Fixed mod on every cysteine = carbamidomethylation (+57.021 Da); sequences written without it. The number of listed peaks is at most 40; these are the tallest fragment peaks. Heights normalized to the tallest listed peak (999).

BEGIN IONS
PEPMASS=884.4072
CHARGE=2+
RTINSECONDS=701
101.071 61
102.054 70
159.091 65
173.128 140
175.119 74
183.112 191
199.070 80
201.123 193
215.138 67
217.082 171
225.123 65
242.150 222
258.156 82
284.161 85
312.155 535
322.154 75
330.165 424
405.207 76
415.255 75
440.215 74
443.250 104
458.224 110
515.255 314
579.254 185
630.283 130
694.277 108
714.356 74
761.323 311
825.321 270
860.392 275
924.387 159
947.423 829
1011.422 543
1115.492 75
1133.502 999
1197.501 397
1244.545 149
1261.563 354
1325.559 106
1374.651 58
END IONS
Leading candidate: ISELQWSVMDQEM(+15.99)R (near certain)
Molecular formula: C74H118N20O26S2; Intensity explained: 92%; Bond coverage: 11 of 13; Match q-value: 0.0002; Precursor neutral mass: 1766.800 Da; Residues whose order the peaks leave open: I1-S2, Q11-E12
Labelled peaks: Imm-Q = 101.07; Imm-E = 102.05; Imm-W = 159.09; a2 = 173.13; y1 = 175.12; b2-18 = 183.11; internal-SE-18 = 199.07; b2 = 201.12; internal-SE = 217.08; internal-LQ = 242.15; y2-64 = 258.16; b3-18 = 312.16; y2 = 322.15; b3 = 330.17; a4 = 415.26; b4 = 443.25; internal-SELQ = 458.22; y4-64 = 515.26; y4 = 579.25; y5-64 = 630.28; y5 = 694.28; y6-64 = 761.32; y6 = 825.32; y7-64 = 860.39; y7 = 924.39; y8-64 = 947.42; y8 = 1011.42; y9-64 = 1133.50; y9 = 1197.50; y10-64 = 1261.56; y10 = 1325.56; y11-64 = 1374.65

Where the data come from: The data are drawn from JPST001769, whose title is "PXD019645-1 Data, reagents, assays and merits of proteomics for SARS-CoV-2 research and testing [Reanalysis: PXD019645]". Digestion: trypsin. The mass spectrometer used for acquisition was Orbitrap Fusion Lumos.